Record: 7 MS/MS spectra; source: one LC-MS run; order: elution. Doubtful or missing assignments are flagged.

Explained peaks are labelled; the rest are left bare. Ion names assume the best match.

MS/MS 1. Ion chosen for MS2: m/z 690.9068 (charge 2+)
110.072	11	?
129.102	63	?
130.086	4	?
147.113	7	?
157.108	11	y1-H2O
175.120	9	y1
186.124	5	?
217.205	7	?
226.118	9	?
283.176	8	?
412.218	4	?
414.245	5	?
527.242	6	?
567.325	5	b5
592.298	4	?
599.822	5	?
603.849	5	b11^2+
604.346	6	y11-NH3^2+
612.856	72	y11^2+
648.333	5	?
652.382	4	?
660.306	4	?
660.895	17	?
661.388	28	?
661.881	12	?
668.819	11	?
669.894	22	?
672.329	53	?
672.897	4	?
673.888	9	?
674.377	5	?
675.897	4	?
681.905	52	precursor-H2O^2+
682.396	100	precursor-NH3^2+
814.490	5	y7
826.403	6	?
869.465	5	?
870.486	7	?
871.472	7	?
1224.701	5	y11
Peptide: RPALEPVRSSLR
Est. probability: 0.90
Modifications: none | Mass error: -0.5 ppm | Cleavages seen: 3 of 11 | Source protein: ARF GTPase-activating protein GIT1 (Git1, Q68FF6) | Protein positions: 701-712 | Residues whose order the peaks leave open: P2-E5, P6-L11

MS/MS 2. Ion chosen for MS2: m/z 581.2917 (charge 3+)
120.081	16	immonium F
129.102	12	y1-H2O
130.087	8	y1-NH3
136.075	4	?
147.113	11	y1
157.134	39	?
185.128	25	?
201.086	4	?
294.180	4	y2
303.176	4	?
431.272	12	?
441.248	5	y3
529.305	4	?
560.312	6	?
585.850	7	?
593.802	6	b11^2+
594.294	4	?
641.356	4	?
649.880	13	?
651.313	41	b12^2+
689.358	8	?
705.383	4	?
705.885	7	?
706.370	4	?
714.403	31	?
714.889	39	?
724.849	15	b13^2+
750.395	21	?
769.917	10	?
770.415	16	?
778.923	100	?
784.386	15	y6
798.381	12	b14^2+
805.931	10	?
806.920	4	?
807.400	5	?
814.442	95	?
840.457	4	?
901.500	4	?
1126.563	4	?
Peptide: SRQGSTQGRLDDFFK
Est. probability: 0.90
Modifications: none | Mass error: -0.6 ppm | Cleavages seen: 5 of 14 | Source protein: Flap endonuclease 1 (Fen1, P39749) | Protein positions: 329-343 | Residues whose order the peaks leave open: S1-R9, L10-D11

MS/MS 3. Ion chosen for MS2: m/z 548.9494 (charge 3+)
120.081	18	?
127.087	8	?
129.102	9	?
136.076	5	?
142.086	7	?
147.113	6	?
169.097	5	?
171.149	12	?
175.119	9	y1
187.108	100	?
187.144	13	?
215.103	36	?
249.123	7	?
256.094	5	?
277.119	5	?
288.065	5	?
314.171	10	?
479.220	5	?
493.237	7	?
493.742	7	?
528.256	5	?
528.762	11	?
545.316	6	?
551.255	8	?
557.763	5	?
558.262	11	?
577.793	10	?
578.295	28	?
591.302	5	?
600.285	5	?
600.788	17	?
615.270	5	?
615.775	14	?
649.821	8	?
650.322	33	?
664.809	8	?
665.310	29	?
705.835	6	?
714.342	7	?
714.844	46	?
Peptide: TSPAGGTWSSVVSGVPR
Est. probability: 0.60
Lower-ranked matches: something unlisted (0.40)

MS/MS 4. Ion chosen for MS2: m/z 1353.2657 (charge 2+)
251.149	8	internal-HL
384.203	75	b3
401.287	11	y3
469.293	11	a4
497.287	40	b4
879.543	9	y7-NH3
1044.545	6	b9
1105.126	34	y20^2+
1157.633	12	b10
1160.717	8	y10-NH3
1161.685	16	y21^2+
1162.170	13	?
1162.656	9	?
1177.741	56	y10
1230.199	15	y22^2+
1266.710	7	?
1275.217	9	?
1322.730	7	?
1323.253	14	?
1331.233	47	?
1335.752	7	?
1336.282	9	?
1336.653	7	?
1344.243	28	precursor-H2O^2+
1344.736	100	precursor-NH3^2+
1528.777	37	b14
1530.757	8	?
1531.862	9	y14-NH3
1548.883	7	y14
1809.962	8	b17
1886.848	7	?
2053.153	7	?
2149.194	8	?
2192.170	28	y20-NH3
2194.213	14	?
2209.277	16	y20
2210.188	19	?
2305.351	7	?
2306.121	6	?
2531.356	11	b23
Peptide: VFHLPTTTFIGGQEPALPLREIIR
Est. probability: 0.90
Modifications: none | Mass error: +3.8 ppm | Cleavages seen: 9 of 23 | Source protein: 2-oxoglutarate dehydrogenase complex component E1 (Ogdh, Q60597) | Protein positions: 185-208 | Residues whose order the peaks leave open: V1-F2, P5-F9, G11-E14, P15-L17, P18-E21

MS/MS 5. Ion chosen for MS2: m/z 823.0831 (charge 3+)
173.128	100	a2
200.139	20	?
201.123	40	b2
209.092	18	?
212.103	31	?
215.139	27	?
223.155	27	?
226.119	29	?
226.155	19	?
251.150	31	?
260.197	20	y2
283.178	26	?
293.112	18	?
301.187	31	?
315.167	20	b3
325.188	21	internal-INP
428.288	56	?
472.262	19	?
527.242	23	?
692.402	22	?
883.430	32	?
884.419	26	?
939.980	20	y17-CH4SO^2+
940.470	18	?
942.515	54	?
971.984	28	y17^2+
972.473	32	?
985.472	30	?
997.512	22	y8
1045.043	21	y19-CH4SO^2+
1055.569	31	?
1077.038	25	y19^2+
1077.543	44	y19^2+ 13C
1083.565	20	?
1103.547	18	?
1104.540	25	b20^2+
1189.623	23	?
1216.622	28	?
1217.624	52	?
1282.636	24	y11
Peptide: SINPLGGFVHYGEVTNDFIM(ox)LK
Est. probability: 0.90
Modifications: oxidation on M20 | Mass error: +0.9 ppm | Cleavages seen: 6 of 21 | Residues whose order the peaks leave open: S1-I2, P4-L5, G6-Y11, G12-V14, T15-M20, L21-K22

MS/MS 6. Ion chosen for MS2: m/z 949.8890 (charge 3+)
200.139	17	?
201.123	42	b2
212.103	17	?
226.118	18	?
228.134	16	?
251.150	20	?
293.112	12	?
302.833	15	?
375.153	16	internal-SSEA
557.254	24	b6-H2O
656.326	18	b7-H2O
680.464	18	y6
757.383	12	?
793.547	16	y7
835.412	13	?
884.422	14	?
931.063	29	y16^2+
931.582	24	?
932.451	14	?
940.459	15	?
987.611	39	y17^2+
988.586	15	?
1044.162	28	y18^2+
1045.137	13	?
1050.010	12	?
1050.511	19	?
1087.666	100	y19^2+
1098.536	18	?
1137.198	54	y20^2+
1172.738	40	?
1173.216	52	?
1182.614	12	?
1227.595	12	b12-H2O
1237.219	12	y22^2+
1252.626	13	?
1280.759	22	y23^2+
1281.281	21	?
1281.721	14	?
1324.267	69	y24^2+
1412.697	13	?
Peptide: TVSSEAVSLLEEVITPRKDLPPLLLK
Est. probability: 0.90
Modifications: none | Mass error: +2.9 ppm | Cleavages seen: 10 of 25 | Source protein: RNA cytidine acetyltransferase (Nat10, Q8K224) | Protein positions: 672-697 | Residues whose order the peaks leave open: T1-V2, E5-A6, E11-D19, P21-K26

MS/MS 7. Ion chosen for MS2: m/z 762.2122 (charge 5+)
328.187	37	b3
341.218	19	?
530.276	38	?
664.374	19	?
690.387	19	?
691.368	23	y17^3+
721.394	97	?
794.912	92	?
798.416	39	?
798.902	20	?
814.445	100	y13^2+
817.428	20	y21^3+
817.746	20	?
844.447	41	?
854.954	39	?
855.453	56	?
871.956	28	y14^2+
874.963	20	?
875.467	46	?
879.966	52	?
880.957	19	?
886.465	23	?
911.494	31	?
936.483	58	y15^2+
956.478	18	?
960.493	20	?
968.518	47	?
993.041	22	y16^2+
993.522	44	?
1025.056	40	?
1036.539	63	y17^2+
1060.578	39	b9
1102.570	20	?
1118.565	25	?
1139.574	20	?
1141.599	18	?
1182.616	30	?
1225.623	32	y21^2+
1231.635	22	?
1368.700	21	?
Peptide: DLVILLYETALLSSGFSLEDPQTHANRIYRMIK
Est. probability: 0.90
Modifications: none | Mass error: +4.4 ppm | Cleavages seen: 8 of 32 | Source protein: Heat shock protein HSP 90-alpha (Hsp90aa1, P07901) | Protein positions: 662-694 | Residues whose order the peaks leave open: D1-V3, I4-T9, A10-L12, S13-F16, P21-K33

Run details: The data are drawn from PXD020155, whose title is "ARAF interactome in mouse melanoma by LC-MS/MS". Organism(s): Mus musculus. The sample: strain: NRAS-mutated mouse melanoma cells; material: cultured melanoma cells; medium: HAM F-12 with 10% fetal bovine serum; extract: anti-ARAF immunoprecipitation, on-bead tryptic digest. For digestion, trypsin was used. Instrument used: Q Exactive HF-X. Fragmentation used: HCD.